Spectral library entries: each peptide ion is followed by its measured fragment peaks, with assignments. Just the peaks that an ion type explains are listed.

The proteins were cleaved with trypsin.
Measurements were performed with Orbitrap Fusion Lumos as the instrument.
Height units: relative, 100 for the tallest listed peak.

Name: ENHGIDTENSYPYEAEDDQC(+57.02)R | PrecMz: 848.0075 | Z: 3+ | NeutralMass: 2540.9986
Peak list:
(175.12 6) = y1,
(195.09 3) = HG internal,
(202.08 2) = NS internal,
(217.08 2) = DT internal,
(226.08 2) = b2-H2O,
(233.13 26) = YP-CO internal,
(261.12 12) = YP internal,
(318.12 3) = y2-NH3,
(335.15 3) = y2,
(363.14 4) = b3-H2O,
(381.15 5) = b3,
(390.17 11) = PYE internal,
(420.16 3) = b4-H2O,
(423.20 4) = HGID internal,
(438.17 10) = b4,
(446.18 4) = y3-NH3,
(463.21 20) = y3,
(533.25 4) = b5-H2O,
(540.22 3) = b10-H2O++,
(551.26 9) = b5,
(578.23 19) = y4,
(641.75 4) = y10++,
(648.27 6) = b6-H2O,
(666.28 9) = b6,
(693.26 17) = y5,
(749.33 9) = b7-H2O,
(767.33 6) = b7,
(822.30 16) = y6,
(876.32 2) = y7-NH3,
(878.36 5) = b8-H2O,
(893.34 42) = y7,
(896.38 8) = b8,
(992.40 8) = b9-H2O,
(1004.36 9) = y8-H2O,
(1010.42 7) = b9,
(1022.38 35) = y8,
(1079.43 16) = b10-H2O,
(1097.44 11) = b10,
(1185.45 30) = y9,
(1232.51 3) = a11,
(1242.50 6) = b11-H2O,
(1260.51 4) = b11,
(1264.49 3) = y10-H2O,
(1265.47 4) = y10-NH3,
(1282.50 100) = y10
END
Est. probability: 0.99

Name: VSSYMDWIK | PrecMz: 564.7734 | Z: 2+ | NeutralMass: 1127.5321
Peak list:
(129.10 8) = y1-H2O,
(130.09 6) = y1-NH3,
(136.08 16) = Imm-Y,
(147.11 15) = y1,
(159.11 47) = a2,
(169.10 12) = b2-H2O,
(187.11 28) = b2,
(223.11 23) = SY-CO internal,
(251.10 12) = SY internal,
(256.13 13) = b3-H2O,
(260.20 16) = y2,
(274.12 5) = DW-CO internal,
(302.11 12) = DW internal,
(410.14 16) = YMD internal,
(433.16 20) = MDW internal,
(446.28 31) = y3,
(497.17 21) = SYMD internal,
(561.30 32) = y4,
(692.34 62) = y5,
(855.41 39) = y6,
(942.44 84) = y7,
(1011.46 11) = y8-H2O,
(1029.47 100) = y8
END
Est. probability: 0.99

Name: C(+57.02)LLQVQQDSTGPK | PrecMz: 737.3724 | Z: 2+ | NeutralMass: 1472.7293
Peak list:
(129.10 2) = y1-H2O,
(133.04 6) = a1,
(147.11 2) = y1,
(200.14 2) = QV-CO internal,
(226.16 3) = y2-H2O,
(228.13 3) = QV internal,
(242.15 11) = LQ internal,
(244.09 2) = QD internal,
(244.17 8) = y2,
(246.13 100) = a2,
(257.12 1) = QQ internal,
(274.12 52) = b2,
(301.19 18) = y3,
(341.22 2) = LQV internal,
(355.23 2) = LLQ internal,
(356.19 2) = QVQ internal,
(359.21 2) = a3,
(369.20 2) = b3-H2O,
(372.15 2) = QQD internal,
(387.21 31) = b3,
(402.23 12) = y4,
(489.27 22) = y5,
(515.26 6) = b4,
(604.29 17) = y6,
(714.34 3) = y7-H2O,
(715.33 10) = y7-NH3,
(732.35 19) = y7,
(842.40 8) = y8-H2O,
(843.38 29) = y8-NH3,
(860.41 39) = y8,
(941.47 2) = y9-H2O,
(942.46 2) = y9-NH3,
(959.48 56) = y9,
(1069.53 9) = y10-H2O,
(1070.51 29) = y10-NH3,
(1087.53 29) = y10,
(1183.59 3) = y11-NH3,
(1200.62 32) = y11
END
Est. probability: 0.99

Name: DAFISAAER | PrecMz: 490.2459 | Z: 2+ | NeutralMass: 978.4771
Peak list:
(102.05 2) = Imm-E,
(120.08 61) = Imm-F,
(159.08 16) = a2,
(175.12 26) = y1,
(183.11 6) = IS-H2O internal,
(187.07 15) = b2,
(201.12 7) = IS internal,
(233.17 16) = FI-CO internal,
(261.16 5) = FI internal,
(272.16 3) = ISA internal,
(287.14 4) = y2-NH3,
(306.15 2) = a3,
(334.14 15) = b3,
(446.24 13) = y4,
(516.24 4) = b5-H2O,
(533.27 100) = y5,
(646.35 59) = y6,
(793.42 25) = y7
END
Est. probability: 0.99

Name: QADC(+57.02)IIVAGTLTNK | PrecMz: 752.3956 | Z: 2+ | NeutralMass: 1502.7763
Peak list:
(129.10 52) = y1-H2O,
(133.04 38) = Imm-C(cam),
(147.11 23) = y1,
(172.11 40) = a2,
(183.08 34) = b2-NH3,
(200.10 26) = b2,
(215.14 16) = TL internal,
(244.13 22) = y2-NH3,
(261.16 60) = y2,
(276.06 37) = DC(+57.02) internal,
(297.12 32) = b3-H2O,
(298.10 38) = b3-NH3,
(315.13 91) = b3,
(345.18 18) = y3-NH3,
(347.10 19) = ADC(+57.02) internal,
(362.20 87) = y3,
(389.15 28) = DC(+57.02)I internal,
(457.15 25) = b4-H2O,
(458.14 62) = b4-NH3,
(475.16 19) = b4,
(475.29 36) = y4,
(570.23 24) = b5-H2O,
(576.34 21) = y5,
(633.36 78) = y6,
(683.32 37) = b6-H2O,
(687.37 20) = y7-NH3,
(704.39 100) = y7,
(782.39 15) = b7-H2O,
(803.46 100) = y8,
(916.55 42) = y9
END
Est. probability: 0.99